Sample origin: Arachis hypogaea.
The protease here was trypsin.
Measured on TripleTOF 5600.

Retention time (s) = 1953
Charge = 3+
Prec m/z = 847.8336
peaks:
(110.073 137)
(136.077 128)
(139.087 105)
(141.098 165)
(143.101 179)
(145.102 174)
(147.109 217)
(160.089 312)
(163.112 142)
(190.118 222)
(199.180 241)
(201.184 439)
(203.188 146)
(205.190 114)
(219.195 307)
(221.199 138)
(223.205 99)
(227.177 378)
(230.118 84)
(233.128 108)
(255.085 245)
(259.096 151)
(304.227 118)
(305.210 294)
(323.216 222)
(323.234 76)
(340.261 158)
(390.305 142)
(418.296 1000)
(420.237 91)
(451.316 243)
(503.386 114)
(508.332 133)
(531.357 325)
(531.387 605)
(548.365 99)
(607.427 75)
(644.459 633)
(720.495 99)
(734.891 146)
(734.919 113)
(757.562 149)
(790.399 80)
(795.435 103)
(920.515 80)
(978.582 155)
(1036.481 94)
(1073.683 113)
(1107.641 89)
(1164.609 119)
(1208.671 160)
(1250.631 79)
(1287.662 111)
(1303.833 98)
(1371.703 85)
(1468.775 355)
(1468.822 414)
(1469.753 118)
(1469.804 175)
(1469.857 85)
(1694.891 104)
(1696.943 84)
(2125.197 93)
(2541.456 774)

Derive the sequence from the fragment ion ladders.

Neutral precursor mass: 2540.479 Da, from m/z 847.8336 at charge 3+.

The y ladder begins at 19.018 (water plus a proton) and is read from the C-terminus:
y1 451.316: +432.298 = K(+304.21)
y2 607.427: +156.111 = R
y3 720.495: +113.068 = L/I
y5 978.582: +258.087 = a mass that would fit E + E
y6 1107.641: +129.059 = E
y7 1208.671: +101.030 = T
y9 1468.775: +260.104 = a gap (could be L/I + M(+15.99), or P + Y, in either order)
The last y ion falls 1072.71 short of MH+, which corresponds to a stretch of undetermined residues

b-ion series, N-terminus onward, starting at 1.007 (a proton):
b1 418.296: +417.289 = L/I with the terminal +304.21
b2 531.387: +113.091 = L/I
b3 644.459: +113.072 = L/I
b4 757.562: +113.103 = L/I
b? 1073.683: +316.121 = a gap (could be C(+57.02) + R, in either order)

The steps fix (itraq8)-LLLL<316.121><260.104>TE<258.087>LRK(itraq8), where a mass stands for residues that they leave open. Mass does not tell L from I, so L stands for either.

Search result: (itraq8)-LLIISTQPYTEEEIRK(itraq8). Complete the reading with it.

- STQ: calculated 316.138, observed 316.121
- PY: calculated 260.116, observed 260.104
- EE: calculated 258.085, observed 258.087
Peptide mass: 2540.468 Da (calculated).

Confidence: high
Annotated peaks:
b1: 418.296
parent: 2541.456
b3: 644.459
b2: 531.387
y9: 1468.775
cleaved tag: 305.210
y1: 451.316
y7: 1208.671
y5: 978.582
b4: 757.562
y9^2+: 734.891
a1: 390.305
imm(Y): 136.077
a2: 503.386
b7: 1073.683
y3: 720.495
y6: 1107.641
y10-NH3^2+: 790.399
y2: 607.427